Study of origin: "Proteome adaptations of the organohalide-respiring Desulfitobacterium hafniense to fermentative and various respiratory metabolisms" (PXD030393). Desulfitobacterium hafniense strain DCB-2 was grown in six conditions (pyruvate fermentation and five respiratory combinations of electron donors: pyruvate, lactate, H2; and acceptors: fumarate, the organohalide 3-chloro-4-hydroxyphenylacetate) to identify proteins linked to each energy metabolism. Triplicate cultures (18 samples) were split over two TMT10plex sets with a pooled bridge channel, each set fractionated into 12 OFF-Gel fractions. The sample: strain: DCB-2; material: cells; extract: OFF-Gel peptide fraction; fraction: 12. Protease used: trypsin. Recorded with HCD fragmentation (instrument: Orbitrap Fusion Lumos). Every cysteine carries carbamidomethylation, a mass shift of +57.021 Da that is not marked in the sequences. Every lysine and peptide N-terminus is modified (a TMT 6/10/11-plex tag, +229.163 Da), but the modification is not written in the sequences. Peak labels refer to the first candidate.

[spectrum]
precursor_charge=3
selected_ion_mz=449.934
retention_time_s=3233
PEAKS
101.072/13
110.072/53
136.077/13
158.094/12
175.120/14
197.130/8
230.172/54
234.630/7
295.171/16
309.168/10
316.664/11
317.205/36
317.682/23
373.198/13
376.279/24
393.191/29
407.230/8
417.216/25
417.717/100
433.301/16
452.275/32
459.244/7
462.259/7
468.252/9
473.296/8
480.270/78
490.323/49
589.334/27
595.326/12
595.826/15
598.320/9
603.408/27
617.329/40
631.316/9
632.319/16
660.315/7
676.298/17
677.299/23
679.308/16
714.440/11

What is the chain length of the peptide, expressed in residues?
7 residues long.

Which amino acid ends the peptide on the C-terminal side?
That is lysine (K).

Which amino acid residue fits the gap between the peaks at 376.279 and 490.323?
Gap: 114.044 | Match: asparagine (N) | Residue mass: 114.043

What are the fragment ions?
m/z 376.279: y1 +K
m/z 490.323: y2 +N
m/z 603.408: y3 +L
m/z 317.205: b1 +S
m/z 480.270: b2 +Y
m/z 617.329: b3 +H
m/z 309.168: b3 2+
m/z 373.198: b4 2+ +Q
m/z 473.296: y2-NH3
m/z 714.440: y4-NH3
m/z 462.259: b2-H2O
m/z 452.275: a2
m/z 589.334: a3
m/z 101.072: imm Q
m/z 110.072: imm H
m/z 136.077: imm Y
m/z 230.172: tag ion

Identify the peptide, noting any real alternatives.
SYHQLNK, probability 99%

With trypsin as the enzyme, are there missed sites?
Zero.

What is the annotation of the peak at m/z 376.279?
The annotation at m/z 376.279 is y1, which stands for the last residue (K), charge 1+.

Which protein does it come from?
Putative 3-methyladenine DNA glycosylase (DSY3705, Q24R48), residues 120 to 126.

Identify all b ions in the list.
b1, b2, b3 and b4.